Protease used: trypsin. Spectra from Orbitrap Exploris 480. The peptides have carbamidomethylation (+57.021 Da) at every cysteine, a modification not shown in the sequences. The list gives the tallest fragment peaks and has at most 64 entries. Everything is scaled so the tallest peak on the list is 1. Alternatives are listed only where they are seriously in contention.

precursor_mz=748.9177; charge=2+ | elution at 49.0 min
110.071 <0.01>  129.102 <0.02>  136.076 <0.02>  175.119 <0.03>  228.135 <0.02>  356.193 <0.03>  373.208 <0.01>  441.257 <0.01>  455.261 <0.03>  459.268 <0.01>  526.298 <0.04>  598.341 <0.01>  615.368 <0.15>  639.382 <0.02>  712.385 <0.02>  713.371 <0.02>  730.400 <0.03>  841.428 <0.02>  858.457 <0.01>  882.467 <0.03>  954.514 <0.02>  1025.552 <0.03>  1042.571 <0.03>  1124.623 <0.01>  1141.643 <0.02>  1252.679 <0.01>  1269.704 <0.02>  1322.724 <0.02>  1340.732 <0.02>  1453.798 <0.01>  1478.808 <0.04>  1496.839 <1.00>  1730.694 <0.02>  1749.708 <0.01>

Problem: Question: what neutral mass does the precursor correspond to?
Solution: Subtract 1.00728 from the m/z and multiply the result by 2: 1495.821 Da.

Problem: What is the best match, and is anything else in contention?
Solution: AGVQVAIQN[+0.9840]GGGLRR [99%]

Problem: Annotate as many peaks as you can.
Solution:
prec	1496.839
y6	615.368
b6	526.298
y10-NH3	1025.552
y1	175.119
y7	730.400
b9	882.467
b4	356.193
b5	455.261
y10	1042.571
y8-NH3	841.428
b3	228.135
b7	639.382
y7-NH3	713.371
y9-NH3	954.514
b14	1322.724
y11	1141.643
y12	1269.704
y11-NH3	1124.623
y6-NH3	598.341
y8	858.457
y12-NH3	1252.679

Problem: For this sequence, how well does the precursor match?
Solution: With a calculated m/z of 748.9182, the error comes to -0.7 ppm.

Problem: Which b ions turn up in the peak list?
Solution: b3, b4, b5, b6, b7, b9 and b14.

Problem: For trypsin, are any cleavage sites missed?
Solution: 1, C-terminal to R14.